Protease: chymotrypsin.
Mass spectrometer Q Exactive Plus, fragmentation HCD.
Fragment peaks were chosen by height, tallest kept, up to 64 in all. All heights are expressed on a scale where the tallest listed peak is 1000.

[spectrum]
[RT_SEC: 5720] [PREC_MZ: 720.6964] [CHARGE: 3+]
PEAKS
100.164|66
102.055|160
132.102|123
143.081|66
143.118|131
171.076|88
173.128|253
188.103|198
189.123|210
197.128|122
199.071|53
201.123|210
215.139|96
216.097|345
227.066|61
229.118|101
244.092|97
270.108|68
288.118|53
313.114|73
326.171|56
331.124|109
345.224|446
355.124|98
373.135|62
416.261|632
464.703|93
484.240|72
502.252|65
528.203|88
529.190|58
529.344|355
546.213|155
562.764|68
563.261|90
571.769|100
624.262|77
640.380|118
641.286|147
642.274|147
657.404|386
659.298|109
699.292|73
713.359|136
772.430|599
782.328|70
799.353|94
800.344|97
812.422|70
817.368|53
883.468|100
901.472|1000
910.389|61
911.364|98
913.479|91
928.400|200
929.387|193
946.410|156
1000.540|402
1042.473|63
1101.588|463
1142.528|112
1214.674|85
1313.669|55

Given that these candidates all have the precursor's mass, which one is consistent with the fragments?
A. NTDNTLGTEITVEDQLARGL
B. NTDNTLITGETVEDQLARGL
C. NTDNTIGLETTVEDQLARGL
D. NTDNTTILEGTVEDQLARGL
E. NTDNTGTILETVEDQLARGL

A; NTDNTLGTEITVEDQLARGL. Per candidate, the matched b and y ions number 17 for A, 14 for B, 14 for C, 13 for D and 14 for E.

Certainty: firm
Annotation: {"y1 +L": 132.102, "y2 +G": 189.123, "y3 +R": 345.224, "y4 +A": 416.261, "y5 +L": 529.344, "y6 +Q": 657.404, "y7 +D": 772.430, "y8 +E": 901.472, "y9 +V": 1000.540, "y10 +T": 1101.588, "y11 +I": 1214.674, "b2 +NT": 216.097, "b3 +D": 331.124, "b5 +NT": 546.213, "b6 +L": 659.298, "b8 +GT": 817.368, "b9 +E": 946.410, "y6-NH3": 640.380, "y8-H2O": 883.468, "b2-NH3": 199.071, "b3-H2O": 313.114, "b5-H2O": 528.203, "b5-NH3": 529.190, "b6-H2O": 641.286, "b6-NH3": 642.274, "b7-NH3": 699.292, "b8-H2O": 799.353, "b8-NH3": 800.344, "b9-H2O": 928.400, "b9-NH3": 929.387, "b10-NH3": 1042.473, "b11-H2O": 1142.528, "a2": 188.103, "int TV-CO": 173.128, "int TL-H2O": 197.128, "int TV": 201.123, "int TL": 215.139, "int VE": 229.118, "int DQ": 244.092, "int GTE-H2O": 270.108, "int GTE": 288.118, "int EDQ-H2O": 355.124, "int EDQ": 373.135, "Imm-E": 102.055}